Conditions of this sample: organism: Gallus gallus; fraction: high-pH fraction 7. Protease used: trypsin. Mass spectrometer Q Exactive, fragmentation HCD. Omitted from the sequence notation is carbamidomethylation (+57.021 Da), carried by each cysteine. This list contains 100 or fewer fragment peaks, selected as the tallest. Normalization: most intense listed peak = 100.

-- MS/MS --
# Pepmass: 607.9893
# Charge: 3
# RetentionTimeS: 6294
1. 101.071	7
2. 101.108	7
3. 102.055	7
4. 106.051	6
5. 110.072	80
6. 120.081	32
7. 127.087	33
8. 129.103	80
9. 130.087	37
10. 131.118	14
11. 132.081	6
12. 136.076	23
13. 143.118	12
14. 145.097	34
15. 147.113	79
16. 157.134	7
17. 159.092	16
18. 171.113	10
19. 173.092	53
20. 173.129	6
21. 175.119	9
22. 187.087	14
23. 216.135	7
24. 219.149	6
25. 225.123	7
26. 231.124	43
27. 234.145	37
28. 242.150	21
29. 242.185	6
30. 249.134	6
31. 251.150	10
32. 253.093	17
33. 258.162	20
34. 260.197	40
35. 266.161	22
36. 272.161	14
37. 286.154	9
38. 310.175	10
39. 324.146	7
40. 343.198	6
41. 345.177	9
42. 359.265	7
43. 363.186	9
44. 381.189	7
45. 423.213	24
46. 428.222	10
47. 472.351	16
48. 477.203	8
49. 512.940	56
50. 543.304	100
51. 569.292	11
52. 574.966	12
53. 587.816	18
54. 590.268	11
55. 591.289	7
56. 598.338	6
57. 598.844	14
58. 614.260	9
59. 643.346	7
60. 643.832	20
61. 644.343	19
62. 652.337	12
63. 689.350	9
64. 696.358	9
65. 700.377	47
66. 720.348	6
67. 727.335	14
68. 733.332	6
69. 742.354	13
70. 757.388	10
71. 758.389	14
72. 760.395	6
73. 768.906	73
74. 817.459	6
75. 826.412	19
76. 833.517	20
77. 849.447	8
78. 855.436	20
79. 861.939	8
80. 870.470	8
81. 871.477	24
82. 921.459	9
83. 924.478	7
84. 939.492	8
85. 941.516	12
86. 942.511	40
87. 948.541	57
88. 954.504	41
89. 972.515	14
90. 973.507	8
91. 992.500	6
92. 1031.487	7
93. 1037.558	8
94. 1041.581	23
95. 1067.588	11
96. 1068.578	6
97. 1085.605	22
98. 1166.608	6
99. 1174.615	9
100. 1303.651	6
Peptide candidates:
1) VWHLVRPVDEIDESK (almost certain, 99%)
Modifications: none; Molecular formula: C82H128N22O25; Calculated monoisotopic mass: 1820.9421 Da; Bonds covered: 10 of 14; From protein: Plexin-B2 (PLXNB2, A0A8V0X4N3); Protein positions: 1595-1609; Measured neutral mass: 1820.946 Da
Marked peaks: {"101.108": "imm(K)", "102.055": "imm(E)", "110.072": "imm(H)", "129.103": "y1-H2O", "130.087": "y1-NH3", "147.113": "y1", "159.092": "imm(W)", "173.092": "y3-H2O²⁺", "216.135": "y2-H2O", "234.145": "y2", "258.162": "a2", "286.154": "b2", "345.177": "y3-H2O", "363.186": "y3", "423.213": "b3", "512.940": "y13³⁺", "543.304": "b9-NH3²⁺", "574.966": "y14³⁺", "591.289": "y5", "643.832": "y11²⁺", "700.377": "y12²⁺", "720.348": "y6", "760.395": "y13-NH3²⁺", "768.906": "y13²⁺", "861.939": "y14²⁺", "871.477": "b7-NH3", "1031.487": "y9", "1085.605": "b9-NH3"}